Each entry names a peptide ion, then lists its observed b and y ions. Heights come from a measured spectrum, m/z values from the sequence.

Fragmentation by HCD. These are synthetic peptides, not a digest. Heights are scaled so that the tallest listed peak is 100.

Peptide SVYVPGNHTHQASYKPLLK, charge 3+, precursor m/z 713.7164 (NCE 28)
[845.955,100] <y15++>
[350.171,33] <b3+>
[977.021,19] <y17++>
[895.489,11] <y16++>
[187.108,9] <b2+>
[449.239,5] <b4+>
[470.334,5] <y4+>
[797.428,3] <y14++>
[919.561,2] <y8+>
[711.896,1] <y12++>
[848.524,1] <y7+>
[1184.679,1] <y10+>

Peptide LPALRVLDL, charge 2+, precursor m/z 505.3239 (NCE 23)
[448.782,100] <y8++>
[799.504,19] <y7+>
[896.556,13] <y8+>
[439.777,11] <b8++>
[211.144,6] <b2+>
[247.129,6] <y2+>
[763.519,6] <b7+>
[728.466,4] <y6+>
[382.263,3] <b7++>
[615.382,3] <y5+>
[650.435,3] <b6+>
[878.546,3] <b8+>
[132.102,2] <y1+>
[282.181,2] <b3+>
[325.721,1] <b6++>

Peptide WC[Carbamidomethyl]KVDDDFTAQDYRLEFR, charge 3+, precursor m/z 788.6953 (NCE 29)
[945.437,100] <y15++>
[1009.484,98] <y16++>
[895.903,84] <y14++>
[442.243,39] <y6++>
[347.117,34] <b2+>
[723.362,28] <y11++>
[838.389,28] <y13++>
[780.876,26] <y12++>
[322.187,22] <y2+>
[1089.500,16] <y17++>
[574.281,10] <b4+>
[883.478,7] <y6+>
[475.212,6] <b3+>
[689.308,4] <b5+>
[1095.484,4] <b17++>
[175.119,3] <y1+>
[599.304,3] <y9++>
[649.828,2] <y10++>

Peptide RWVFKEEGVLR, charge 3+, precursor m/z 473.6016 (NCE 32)
[589.325,100] <b4+>
[702.378,99] <y6+>
[573.336,87] <y5+>
[444.293,75] <y4+>
[175.119,61] <y1+>
[442.256,53] <b3+>
[423.735,39] <b6++>
[717.419,38] <b5+>
[288.203,19] <y2+>
[830.473,17] <y7+>
[343.188,11] <b2+>
[488.256,11] <b7++>
[387.271,7] <y3+>
[415.740,7] <y7++>
[977.541,6] <y8+>
[516.767,5] <b8++>
[846.462,4] <b6+>

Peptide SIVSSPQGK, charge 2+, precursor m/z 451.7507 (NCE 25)
[702.378,100] <y7+>
[201.123,47] <b2+>
[603.310,47] <y6+>
[516.278,11] <y5+>
[429.246,10] <y4+>
[351.693,8] <y7++>
[300.192,7] <b3+>
[204.134,2] <y2+>
[387.224,1] <b4+>

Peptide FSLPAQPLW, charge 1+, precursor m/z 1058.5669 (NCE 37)
[318.181,100] <y2+>
[415.234,74] <y3+>
[205.097,73] <y1+>
[235.108,24] <b2+>
[445.245,11] <b4+>
[348.192,7] <b3+>
[516.282,4] <b5+>
[711.382,3] <y6+>
[543.293,2] <y4+>
[644.340,1] <b6+>

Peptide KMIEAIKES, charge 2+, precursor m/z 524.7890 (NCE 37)
[363.187,100] <y3+>
[573.307,55] <b5+>
[686.391,55] <b6+>
[106.050,35] <y1+>
[260.143,25] <b2+>
[373.227,25] <b3+>
[476.271,20] <y4+>
[547.309,20] <y5+>
[676.351,20] <y6+>
[789.435,20] <y7+>
[920.476,15] <y8+>
[235.092,10] <y2+>
[472.268,10] <b8++>
[502.269,10] <b4+>
[814.486,10] <b7+>

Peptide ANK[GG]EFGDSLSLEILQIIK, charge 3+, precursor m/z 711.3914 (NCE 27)
[856.550,100] <y7+>
[1056.666,66] <y9+>
[727.508,65] <y6+>
[614.424,48] <y5+>
[969.634,41] <y8+>
[501.340,36] <y4+>
[963.417,26] <b8+>
[147.113,24] <y1+>
[703.333,23] <b12++>
[1076.501,17] <b9+>
[260.197,16] <y2+>
[1163.533,16] <b10+>
[373.281,14] <y3+>
[582.270,14] <b10++>
[557.268,11] <b4+>
[704.336,11] <b5+>
[876.385,11] <b7+>
[759.875,10] <b13++>
[880.447,9] <b15++>
[1405.659,9] <b12+>
[428.225,8] <b3+>
[482.212,8] <b8++>
[485.321,7] <y8++>
[816.417,6] <b14++>
[538.754,5] <b9++>
[638.812,5] <b11++>
[936.989,5] <b16++>
[186.087,4] <b2+>
[974.044,4] <y16++>
[1169.750,4] <y10+>
[1276.617,4] <b11+>
[528.837,3] <y9++>
[761.358,3] <b6+>
[788.453,2] <y14++>
[1518.743,2] <b13+>
[364.257,1] <y6++>
[438.696,1] <b7++>
[1256.782,1] <y11+>

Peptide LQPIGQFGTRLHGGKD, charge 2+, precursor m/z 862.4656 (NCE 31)
[741.894,100] <y14++>
[242.150,32] <b2+>
[1482.781,22] <y14+>
[376.183,12] <y4+>
[1272.644,12] <y12+>
[636.826,7] <y12++>
[940.496,7] <y9+>
[1087.564,7] <y10+>
[513.242,6] <y5+>
[339.203,5] <b3+>
[319.161,3] <y3+>
[693.368,3] <y13++>
[795.947,3] <b15++>
[262.140,2] <y2+>
[452.287,2] <b4+>
[805.924,2] <y15++>
[1215.623,2] <y11+>
[1385.728,2] <y13+>
[509.308,1] <b5+>
[674.878,1] <b12++>
[782.427,1] <y7+>

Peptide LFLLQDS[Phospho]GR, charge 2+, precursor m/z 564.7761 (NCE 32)
[261.160,100] <b2+>
[868.392,53] <y7+>
[755.308,43] <y6+>
[374.244,23] <b3+>
[175.119,22] <y1+>
[232.140,11] <y2+>
[514.166,9] <y4+>
[642.224,9] <y5+>
[1015.461,9] <y8+>
[508.234,7] <y8++>
[434.700,6] <y7++>

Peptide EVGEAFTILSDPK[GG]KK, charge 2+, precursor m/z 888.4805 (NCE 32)
[614.398,100] <y4+>
[929.541,41] <y7+>
[1143.673,36] <y9+>
[816.457,31] <y6+>
[1042.625,25] <y8+>
[1290.742,24] <y10+>
[1361.779,15] <y11+>
[729.425,9] <y5+>
[229.118,8] <b2+>
[774.425,7] <y13++>
[486.219,6] <b5+>
[286.140,5] <b3+>
[415.182,5] <b4+>
[681.393,5] <y11++>
[1547.843,5] <y13+>
[147.113,4] <y1+>
[275.208,4] <y2+>
[517.346,4] <y3+>
[572.340,4] <y9++>
[645.874,4] <y10++>
[633.288,3] <b6+>
[734.336,3] <b7+>
[521.816,2] <y8++>
[745.914,2] <y12++>
[847.420,1] <b8+>

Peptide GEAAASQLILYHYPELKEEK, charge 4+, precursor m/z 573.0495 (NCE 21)
[701.709,100] <y18+++>
[187.071,63] <b2+>
[654.351,61] <y16+++>
[678.030,49] <y17+++>
[630.672,32] <y15+++>
[258.108,27] <b3+>
[781.417,20] <y12++>
[724.875,18] <y11++>
[837.959,18] <y13++>
[945.504,13] <y15++>
[981.023,12] <y16++>
[329.146,11] <b4+>
[668.333,8] <y10++>
[901.988,6] <y14++>
[400.183,4] <b5+>
[586.801,4] <y9++>
[601.661,4] <y14+++>
[276.155,3] <y2+>
[323.692,3] <y5++>
[147.113,2] <y1+>
[483.586,2] <y11+++>
[521.280,2] <y12+++>
[558.975,2] <y13+++>
[615.273,2] <b7+>
[728.357,2] <b8+>
[872.472,2] <y7+>
[518.271,1] <y8++>

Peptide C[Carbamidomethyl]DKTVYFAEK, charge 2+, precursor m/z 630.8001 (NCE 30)
[857.440,100] <y7+>
[147.113,83] <y1+>
[657.324,58] <y5+>
[347.193,50] <y3+>
[756.393,48] <y6+>
[276.065,47] <b2+>
[276.155,46] <y2+>
[494.261,44] <y4+>
[493.271,32] <y8++>
[767.339,30] <b6+>
[604.276,26] <b5+>
[505.208,23] <b4+>
[914.408,23] <b7+>
[404.160,19] <b3+>
[1114.487,19] <b9+>
[550.785,17] <y9++>
[1100.562,11] <y9+>
[457.707,6] <b7++>